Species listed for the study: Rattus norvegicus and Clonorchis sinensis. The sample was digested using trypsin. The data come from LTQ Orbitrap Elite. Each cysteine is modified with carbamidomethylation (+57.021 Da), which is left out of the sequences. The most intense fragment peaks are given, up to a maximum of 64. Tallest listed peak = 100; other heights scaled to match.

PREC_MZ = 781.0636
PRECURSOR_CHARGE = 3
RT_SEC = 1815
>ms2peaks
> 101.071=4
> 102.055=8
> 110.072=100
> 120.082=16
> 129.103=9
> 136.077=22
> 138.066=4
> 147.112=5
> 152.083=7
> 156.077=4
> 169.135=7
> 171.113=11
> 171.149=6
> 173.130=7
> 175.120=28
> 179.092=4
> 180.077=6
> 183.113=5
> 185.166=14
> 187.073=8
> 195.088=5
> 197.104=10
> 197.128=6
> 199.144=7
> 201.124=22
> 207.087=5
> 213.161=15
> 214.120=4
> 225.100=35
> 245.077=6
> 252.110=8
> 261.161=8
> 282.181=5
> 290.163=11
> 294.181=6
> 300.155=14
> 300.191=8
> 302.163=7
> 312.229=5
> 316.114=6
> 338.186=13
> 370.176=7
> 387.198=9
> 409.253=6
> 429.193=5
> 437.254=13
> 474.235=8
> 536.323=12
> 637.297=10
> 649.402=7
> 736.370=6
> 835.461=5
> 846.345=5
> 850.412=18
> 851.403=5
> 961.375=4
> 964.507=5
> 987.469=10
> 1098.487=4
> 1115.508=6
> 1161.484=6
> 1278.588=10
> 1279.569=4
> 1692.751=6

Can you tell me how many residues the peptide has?
20 residues.

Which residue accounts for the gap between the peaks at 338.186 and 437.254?
The two peaks differ by 99.068; this matches valine (V), residue mass 99.068.

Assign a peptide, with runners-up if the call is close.
HSLVVLADEVYQHNVYSPDR - 99%

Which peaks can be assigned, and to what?
101.071: Q immonium
102.055: E immonium
110.072: H immonium
136.077: Y immonium
171.149: internal VV-CO
173.130: internal SL-CO
175.120: y1
183.113: internal SL-H2O
185.166: internal LV-CO
187.073: internal AD
197.104: a2
199.144: internal VV
201.124: internal SL
207.087: b2-H2O
213.161: internal LV
214.120: internal NV
225.100: b2
245.077: internal DE
252.110: internal HN
282.181: internal SLV-H2O
300.155: internal LAD
300.191: internal SLV
312.229: internal LVV
316.114: internal ADE
338.186: b3
370.176: y3-NH3
387.198: y3
429.193: internal YQH
437.254: b4
474.235: y4
536.323: b5
637.297: y5
649.402: b6
736.370: y6
835.461: b8
850.412: y7
964.507: b9
987.469: y8
1098.487: y9-NH3
1115.508: y9
1278.588: y10
1692.751: y14